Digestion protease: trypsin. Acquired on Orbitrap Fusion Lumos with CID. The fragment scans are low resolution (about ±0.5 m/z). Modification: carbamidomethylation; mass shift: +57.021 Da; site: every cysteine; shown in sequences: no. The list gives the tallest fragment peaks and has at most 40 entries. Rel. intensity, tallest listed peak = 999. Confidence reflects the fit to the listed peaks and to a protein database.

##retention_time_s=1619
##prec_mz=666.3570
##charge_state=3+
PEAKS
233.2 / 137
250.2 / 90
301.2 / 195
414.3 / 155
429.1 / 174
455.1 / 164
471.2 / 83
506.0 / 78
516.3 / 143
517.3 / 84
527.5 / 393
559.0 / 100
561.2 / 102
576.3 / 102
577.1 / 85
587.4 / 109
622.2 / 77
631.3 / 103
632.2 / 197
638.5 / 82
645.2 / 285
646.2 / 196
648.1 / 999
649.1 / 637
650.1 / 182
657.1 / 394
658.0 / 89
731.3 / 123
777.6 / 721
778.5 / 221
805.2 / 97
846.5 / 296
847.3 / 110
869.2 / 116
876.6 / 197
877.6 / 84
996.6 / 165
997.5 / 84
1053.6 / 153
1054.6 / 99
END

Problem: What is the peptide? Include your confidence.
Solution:
1) M[Oxidation]IKNEVDM[Oxidation]QVLHLLGPK	0.99

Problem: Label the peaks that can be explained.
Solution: y7 = 777.6 | y5 = 527.5 | b7 = 846.5 | y7 isotope = 778.5 | b5 = 632.2 | y8 = 876.6 | y3 = 301.2 | y4 = 414.3 | a2 = 233.2 | b6 = 731.3 | y15^2 = 869.2 | b7 isotope = 847.3 | b9^2 = 561.2 | y10^2 = 576.3 | y14^2 = 805.2

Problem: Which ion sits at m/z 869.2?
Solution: m/z 869.2 is identified as y15^2, representing the last 15 residues (KNEVDMQVLHLLGPK), charge 2+.

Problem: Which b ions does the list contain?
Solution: b5, b6, b7 and b9.